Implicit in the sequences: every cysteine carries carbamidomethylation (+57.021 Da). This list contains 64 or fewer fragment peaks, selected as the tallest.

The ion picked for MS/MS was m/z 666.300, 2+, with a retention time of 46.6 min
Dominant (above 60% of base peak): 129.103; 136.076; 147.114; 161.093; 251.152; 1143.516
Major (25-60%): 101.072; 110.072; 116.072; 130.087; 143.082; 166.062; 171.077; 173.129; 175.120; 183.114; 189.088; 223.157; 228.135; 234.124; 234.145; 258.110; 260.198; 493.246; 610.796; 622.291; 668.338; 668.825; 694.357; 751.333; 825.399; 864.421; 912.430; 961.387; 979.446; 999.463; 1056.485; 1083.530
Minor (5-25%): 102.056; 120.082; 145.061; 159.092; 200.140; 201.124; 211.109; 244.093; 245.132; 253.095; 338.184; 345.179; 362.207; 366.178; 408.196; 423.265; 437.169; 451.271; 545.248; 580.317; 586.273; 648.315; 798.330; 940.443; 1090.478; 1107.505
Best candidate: STSGSSMNELYR - high
Monoisotopic mass: 1330.5823 Da
Intensity explained: 30%
Bonds covered: 10 of 11
Protein: Ferrochelatase (HEM15, Q59U72)
Species: Candida albicans
Neutral mass: 1330.585 Da
Identified fragments: 175.12 = y1 | 338.18 = y2 | 451.27 = y3 | 580.32 = y4 | 694.36 = y5 | 825.40 = y6 | 912.43 = y7 | 999.46 = y8 | 1056.49 = y9 | 1143.52 = y10 | 189.09 = b2 | 171.08 = b2-H2O | 258.11 = b3-H2O | 161.09 = a2 | 102.06 = immonium E | 136.08 = immonium Y

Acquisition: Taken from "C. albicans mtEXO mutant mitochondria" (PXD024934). Sample from Candida albicans. Sample details: material: isolated mitochondria; extract: FASP trypsin digest. The proteins had been digested by trypsin. Fragment spectra were generated by HCD and measured on LTQ Orbitrap Elite.